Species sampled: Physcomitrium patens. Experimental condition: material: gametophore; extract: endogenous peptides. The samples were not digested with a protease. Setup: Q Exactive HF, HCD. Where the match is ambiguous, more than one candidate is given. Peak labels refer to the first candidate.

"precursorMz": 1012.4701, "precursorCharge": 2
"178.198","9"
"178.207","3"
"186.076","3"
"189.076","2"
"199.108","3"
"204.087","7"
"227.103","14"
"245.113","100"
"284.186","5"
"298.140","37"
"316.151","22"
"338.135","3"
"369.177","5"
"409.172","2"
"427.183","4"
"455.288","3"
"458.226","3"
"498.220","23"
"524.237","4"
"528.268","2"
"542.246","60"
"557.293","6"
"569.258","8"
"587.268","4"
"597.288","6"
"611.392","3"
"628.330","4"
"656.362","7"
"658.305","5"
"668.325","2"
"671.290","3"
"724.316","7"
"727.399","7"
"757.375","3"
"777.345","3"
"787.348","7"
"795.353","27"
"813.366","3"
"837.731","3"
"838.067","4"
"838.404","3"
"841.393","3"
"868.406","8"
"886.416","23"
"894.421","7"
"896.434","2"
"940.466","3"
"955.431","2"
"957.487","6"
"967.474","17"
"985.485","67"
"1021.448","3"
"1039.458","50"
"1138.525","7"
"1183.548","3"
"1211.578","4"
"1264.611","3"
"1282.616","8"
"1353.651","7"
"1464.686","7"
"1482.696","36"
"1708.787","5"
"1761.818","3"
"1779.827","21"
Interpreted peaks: 245.113 = y(2), 316.151 = y(3), 542.246 = y(5), 671.290 = y(6), 813.366 = y(8), 1039.458 = y(10), 1138.525 = y(11), 458.226 = b(4), 587.268 = b(5), 658.305 = b(6), 787.348 = b(7), 886.416 = b(8), 985.485 = b(9), 1211.578 = b(11), 1282.616 = b(12), 1353.651 = b(13), 1482.696 = b(14), 1708.787 = b(16), 1779.827 = b(17), 227.103 = y(2)-H2O, 298.140 = y(3)-H2O, 427.183 = y(4)-H2O, 524.237 = y(5)-H2O, 724.316 = y(7)-H2O, 795.353 = y(8)-H2O, 1021.448 = y(10)-H2O, 569.258 = b(5)-H2O, 868.406 = b(8)-H2O, 967.474 = b(9)-H2O, 597.288 = b(11)-H2O++, 1264.611 = b(12)-H2O, 668.325 = b(13)-H2O++, 1464.686 = b(14)-H2O, 1761.818 = b(17)-H2O, 957.487 = a(9), 369.177 = int(PEAA), 498.220 = int(PEAAE)
Top hit: EEAKEAEVVPEAAEPEAPE
Confidence: 98%
Other possibilities: nothing close
Modified residues: none
Chemical formula: C86H134N20O36
Calculated mass: 2022.9270 Da
Intensity explained: 85%
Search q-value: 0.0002
Protein: Uncharacterized protein (LOC112274277, A0A2K1IR35)
Location: 889-907
Species: Physcomitrium patens
Observed mass: 2022.926 Da
Residues whose order the peaks leave open: E1-K4, P10-E11, P15-E16, P18-E19